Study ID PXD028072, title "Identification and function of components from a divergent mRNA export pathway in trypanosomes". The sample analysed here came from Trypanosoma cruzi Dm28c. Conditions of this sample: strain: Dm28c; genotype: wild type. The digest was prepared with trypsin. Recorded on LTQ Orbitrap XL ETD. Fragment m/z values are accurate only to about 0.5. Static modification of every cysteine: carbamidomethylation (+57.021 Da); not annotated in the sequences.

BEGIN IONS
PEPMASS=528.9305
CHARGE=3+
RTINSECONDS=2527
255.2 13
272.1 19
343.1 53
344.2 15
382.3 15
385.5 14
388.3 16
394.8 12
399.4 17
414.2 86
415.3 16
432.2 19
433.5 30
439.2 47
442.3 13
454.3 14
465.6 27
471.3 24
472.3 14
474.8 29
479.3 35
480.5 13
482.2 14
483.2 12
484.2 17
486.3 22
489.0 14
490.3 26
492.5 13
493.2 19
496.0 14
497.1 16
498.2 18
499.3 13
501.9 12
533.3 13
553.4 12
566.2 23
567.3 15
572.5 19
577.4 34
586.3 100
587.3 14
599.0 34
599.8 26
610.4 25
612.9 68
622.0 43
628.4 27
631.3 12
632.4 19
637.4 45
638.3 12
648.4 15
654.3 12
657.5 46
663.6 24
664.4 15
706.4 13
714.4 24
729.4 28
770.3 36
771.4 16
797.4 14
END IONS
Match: RVFYACCLTAAPR [confident]
Monoisotopic mass: 1583.7701 Da
Error: -0.3 ppm
Intensity explained: 45%
Bonds covered: 6 of 12
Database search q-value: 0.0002
Source protein: Elongation factor 2 (TCDM_01229, V5DRS6)
Protein's organism: Trypanosoma cruzi
Stretches of unproven order: R1-A5, L8-T9, P12-R13
Interpreted peaks: 255.2 = y2-17, 272.1 = y2, 343.1 = y3, 394.8 = y7^2, 399.4 = b6^2, 414.2 = y4, 415.3 = y4 iso1, 474.8 = y8^2, 479.3 = b7^2, 498.2 = y5-17, 577.4 = b9-18^2, 586.3 = b9^2, 612.9 = b10-18^2, 622.0 = b10^2, 628.4 = y6, 637.4 = b5, 638.3 = b5 iso1, 657.5 = b11^2, 797.4 = b6